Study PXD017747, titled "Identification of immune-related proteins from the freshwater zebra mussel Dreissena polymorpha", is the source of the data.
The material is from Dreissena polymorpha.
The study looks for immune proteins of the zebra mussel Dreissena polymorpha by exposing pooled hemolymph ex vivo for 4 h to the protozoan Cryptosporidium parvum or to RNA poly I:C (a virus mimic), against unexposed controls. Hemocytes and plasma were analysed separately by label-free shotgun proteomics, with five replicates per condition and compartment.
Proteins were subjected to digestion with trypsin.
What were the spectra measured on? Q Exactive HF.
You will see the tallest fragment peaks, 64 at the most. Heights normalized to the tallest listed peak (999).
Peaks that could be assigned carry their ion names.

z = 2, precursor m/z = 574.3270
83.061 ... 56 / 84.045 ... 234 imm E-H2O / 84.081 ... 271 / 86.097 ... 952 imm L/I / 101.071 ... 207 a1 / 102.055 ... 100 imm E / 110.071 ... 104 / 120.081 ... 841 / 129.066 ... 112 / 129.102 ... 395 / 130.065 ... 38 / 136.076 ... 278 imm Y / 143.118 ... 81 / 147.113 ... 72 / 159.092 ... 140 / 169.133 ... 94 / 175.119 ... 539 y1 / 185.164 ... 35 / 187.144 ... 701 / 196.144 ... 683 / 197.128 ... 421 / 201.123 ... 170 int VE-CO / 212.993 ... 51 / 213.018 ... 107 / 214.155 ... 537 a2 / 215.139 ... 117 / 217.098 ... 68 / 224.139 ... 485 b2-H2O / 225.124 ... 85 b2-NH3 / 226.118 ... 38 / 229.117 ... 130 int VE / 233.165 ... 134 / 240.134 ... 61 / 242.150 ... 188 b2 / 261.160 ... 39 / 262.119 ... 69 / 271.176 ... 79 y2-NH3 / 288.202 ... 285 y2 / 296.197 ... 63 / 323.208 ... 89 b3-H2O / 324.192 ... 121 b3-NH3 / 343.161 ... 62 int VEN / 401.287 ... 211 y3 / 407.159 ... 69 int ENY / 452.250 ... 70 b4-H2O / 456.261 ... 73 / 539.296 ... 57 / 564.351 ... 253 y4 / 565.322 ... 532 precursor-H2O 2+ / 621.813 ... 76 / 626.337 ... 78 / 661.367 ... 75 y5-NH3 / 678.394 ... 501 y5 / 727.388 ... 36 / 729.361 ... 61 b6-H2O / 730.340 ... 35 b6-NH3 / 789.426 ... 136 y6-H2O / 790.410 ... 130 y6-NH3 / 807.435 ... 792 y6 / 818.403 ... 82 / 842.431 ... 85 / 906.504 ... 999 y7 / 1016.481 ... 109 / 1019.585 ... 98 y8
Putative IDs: {"QLVENYILR": 0.99}
PTMs: none; Elemental formula: C52H86N14O15; Calculated mass: 1146.6397 Da; Share of listed intensity explained: 61%; Backbone bonds with an ion: 8 of 8; From protein: NAD(P)H oxidase (H2O2-forming) (DPMN_117365, A0A9D4KQH8); Position in protein: 796-804; Protein's organism: Dreissena polymorpha; Order taken from the database: none